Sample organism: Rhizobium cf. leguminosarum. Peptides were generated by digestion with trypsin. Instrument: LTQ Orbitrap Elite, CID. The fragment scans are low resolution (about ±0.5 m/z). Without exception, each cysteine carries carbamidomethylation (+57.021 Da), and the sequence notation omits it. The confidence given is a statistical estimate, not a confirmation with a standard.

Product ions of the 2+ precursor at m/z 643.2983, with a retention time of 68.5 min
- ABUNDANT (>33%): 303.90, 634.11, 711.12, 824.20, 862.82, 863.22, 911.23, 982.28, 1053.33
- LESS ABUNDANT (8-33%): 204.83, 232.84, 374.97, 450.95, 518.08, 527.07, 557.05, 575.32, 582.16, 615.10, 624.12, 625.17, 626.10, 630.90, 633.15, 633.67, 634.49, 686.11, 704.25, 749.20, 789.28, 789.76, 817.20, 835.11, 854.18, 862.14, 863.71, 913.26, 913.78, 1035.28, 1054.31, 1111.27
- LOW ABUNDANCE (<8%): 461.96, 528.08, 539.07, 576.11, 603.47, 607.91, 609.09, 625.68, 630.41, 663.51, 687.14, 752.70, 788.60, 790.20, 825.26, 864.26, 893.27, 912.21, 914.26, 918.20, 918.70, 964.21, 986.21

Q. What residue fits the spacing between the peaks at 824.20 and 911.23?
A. Observed 87.03, residue mass 87.03, matched to serine (S).

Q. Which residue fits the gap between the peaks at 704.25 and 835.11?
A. For a gap of 130.86, the match is methionine (M), with residue mass 131.04.

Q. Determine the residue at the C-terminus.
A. Residue: arginine (R).

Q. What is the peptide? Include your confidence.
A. TMAASLEMFER
Match probability: 99%

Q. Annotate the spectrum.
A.
1053.33 → y9
911.23 → y7
711.12 → y5
982.28 → y8
634.11 → prec-18(2+)
824.20 → y6
303.90 → b3 or y2
582.16 → y4
450.95 → y3
557.05 → b6-18
232.84 → b2
204.83 → a2
527.07 → y9(2+)
518.08 → y9-18(2+)
704.25 → b7
1111.27 → b10
374.97 → b4
1035.28 → y9-18
686.11 → b7-18
835.11 → b8
1054.31 → y9 isotope
817.20 → b8-18
912.21 → y7 isotope
461.96 → b5
893.27 → y7-18
825.26 → y6 isotope

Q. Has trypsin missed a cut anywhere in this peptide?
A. None were missed.

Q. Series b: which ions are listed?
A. b2, b4, b5, b7, b8 and b10.

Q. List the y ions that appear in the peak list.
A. y3, y4, y5, y6, y7, y8 and y9.

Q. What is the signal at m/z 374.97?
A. The ion observed at m/z 374.97 is b4. It represents the first 4 residues (TMAA), charge 1+.